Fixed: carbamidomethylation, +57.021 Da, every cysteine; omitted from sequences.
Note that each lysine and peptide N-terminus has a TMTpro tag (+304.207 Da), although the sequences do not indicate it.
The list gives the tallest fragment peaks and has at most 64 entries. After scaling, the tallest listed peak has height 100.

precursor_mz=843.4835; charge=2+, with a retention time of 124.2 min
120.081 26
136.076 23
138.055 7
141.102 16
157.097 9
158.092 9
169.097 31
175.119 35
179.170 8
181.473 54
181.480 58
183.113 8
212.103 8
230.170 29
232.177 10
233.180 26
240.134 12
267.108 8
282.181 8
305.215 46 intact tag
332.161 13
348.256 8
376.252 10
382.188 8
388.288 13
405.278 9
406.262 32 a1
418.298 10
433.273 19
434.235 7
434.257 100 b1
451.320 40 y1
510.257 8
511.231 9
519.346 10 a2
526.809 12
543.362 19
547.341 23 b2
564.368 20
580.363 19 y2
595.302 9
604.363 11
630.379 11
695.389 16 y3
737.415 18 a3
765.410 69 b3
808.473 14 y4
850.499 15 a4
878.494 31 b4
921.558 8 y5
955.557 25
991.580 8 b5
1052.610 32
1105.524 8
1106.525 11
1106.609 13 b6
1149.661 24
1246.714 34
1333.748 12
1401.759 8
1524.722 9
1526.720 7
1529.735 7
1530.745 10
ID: ELW(+31.99)IIDEK
ID confidence: fairly high
Competing matches: none in contention
Modifications: dioxidation on W3
Calculated mass: 1684.9533 Da
Precursor error: -0.5 ppm
Matched intensity: 38%
From protein: Electron transfer flavoprotein-ubiquinone oxidoreductase, mitochondrial (Etfdh, Q921G7)
Taxon: Mus musculus
Observed mass: 1684.952 Da

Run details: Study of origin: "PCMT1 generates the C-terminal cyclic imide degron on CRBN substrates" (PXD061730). The study's record names Homo sapiens and Mus musculus. Experimental condition: run type: fraction series; material: hippocampus; tmt channels: wild type and Crbn knockout mice (4 each); fraction: 7. The digest was prepared with trypsin. Setup: Orbitrap Eclipse, HCD.